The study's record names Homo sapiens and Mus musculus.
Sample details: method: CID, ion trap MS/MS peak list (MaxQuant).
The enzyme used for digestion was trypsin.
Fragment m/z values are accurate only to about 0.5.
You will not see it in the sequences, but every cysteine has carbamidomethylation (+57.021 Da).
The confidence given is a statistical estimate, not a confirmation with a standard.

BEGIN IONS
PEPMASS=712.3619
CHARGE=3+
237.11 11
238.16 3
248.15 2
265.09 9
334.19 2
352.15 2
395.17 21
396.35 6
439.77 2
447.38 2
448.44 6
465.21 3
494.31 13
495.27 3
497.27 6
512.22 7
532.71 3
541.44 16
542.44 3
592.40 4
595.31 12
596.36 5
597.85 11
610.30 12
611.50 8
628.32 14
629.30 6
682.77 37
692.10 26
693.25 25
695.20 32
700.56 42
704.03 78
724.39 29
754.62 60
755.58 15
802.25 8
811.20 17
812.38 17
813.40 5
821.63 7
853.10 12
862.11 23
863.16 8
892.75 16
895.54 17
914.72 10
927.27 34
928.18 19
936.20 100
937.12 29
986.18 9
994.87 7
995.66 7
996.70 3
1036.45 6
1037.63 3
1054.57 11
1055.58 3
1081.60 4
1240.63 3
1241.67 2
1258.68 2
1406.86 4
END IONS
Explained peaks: 248.15 y2, 395.17 y3, 494.31 y4, 595.31 y5, 724.39 y6, 895.54 y7, 448.44 y7²⁺, 1081.60 y8, 541.44 y8²⁺, 597.85 y9²⁺, 1406.86 y11, 704.03 y11²⁺, 754.62 y12²⁺, 811.20 y13²⁺, 892.75 y14²⁺, 936.20 y15²⁺, 265.09 b2, 352.15 b3, 628.32 b5, 1054.57 b9, 1240.63 b10, 821.63 b13²⁺, 994.87 b16²⁺, 334.19 b3-H2O, 610.30 b5-H2O, 1036.45 b9-H2O, 812.38 b13-H2O²⁺, 862.11 b14-H2O²⁺, 986.18 b16-H2O²⁺, 237.11 a2, 396.35 y3 iso1, 495.27 y4 iso1, 596.36 y5 iso1, 629.30 b5 iso1, 1037.63 b9-H2O iso1, 1055.58 b9 iso1, 1241.67 b10 iso1
Sequence: TYSYLTPDLWK(carb)ETVFTK (strong, 90%)
Mods: carbamylation on K11
Calculated mass: 2134.0623 Da
Error: +0.7 ppm
Backbone bonds with an ion: 14 of 16
Measured neutral mass: 2134.064 Da
Order not fixed by the main ion series: T1-Y2, P7-D8